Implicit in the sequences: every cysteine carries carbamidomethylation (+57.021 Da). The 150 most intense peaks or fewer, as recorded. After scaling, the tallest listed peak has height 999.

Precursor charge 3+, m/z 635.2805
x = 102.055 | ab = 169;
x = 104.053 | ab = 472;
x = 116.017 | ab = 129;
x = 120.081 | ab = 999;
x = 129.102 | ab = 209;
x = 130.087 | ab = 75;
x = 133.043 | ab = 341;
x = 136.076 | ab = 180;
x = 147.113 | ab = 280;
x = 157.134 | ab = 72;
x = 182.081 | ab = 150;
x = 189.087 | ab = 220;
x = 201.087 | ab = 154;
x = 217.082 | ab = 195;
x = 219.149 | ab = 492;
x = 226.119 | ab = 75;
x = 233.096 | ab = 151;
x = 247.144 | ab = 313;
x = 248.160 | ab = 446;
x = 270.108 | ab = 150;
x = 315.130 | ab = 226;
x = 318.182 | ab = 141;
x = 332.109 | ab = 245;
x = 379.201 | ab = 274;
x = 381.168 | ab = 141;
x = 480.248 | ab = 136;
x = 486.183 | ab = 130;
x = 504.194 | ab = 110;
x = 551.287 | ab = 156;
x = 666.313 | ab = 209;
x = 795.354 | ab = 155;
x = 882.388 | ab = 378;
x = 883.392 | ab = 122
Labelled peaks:
y1 +K	147.113
y2 +T	248.160
y3 +M	379.201
y4 +T	480.248
y5 +A	551.287
y6 +D	666.313
y7 +E	795.354
y8 +S	882.388
b2 +VF	247.144
b3 +A	318.182
y1-H2O	129.102
y1-NH3	130.087
a2	219.149
internal-SE-CO	189.087
internal-AE	201.087
internal-SE	217.082
internal-TM	233.096
internal-AEN	315.130
internal-SED	332.109
E immonium	102.055
M immonium	104.053
F immonium	120.081
C(cam) immonium	133.043
y8 iso1	883.392
Possible peptides:
1. VFAENMCGLSEDATMTK - 99%
PTMs: only the fixed ones | Formula: C78H126N20O29S3 | Theoretical neutral mass: 1902.8162 Da | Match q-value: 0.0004 | Protein: Myosin-binding protein C, slow-type (Mybpc1, A0A571BEN1) | Residues the ladder does not order: V1-F2, E4-L9

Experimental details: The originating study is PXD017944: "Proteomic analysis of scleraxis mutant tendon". The sample analysed here came from Mus musculus. Sample details: material: plantaris tendon; genotype: scleraxis mutant; treatment: mechanical overload; time: 14 days overload; extract: 4 M guanidine-HCl soluble fraction. The proteins were cleaved with trypsin. The instrument used was Q Exactive.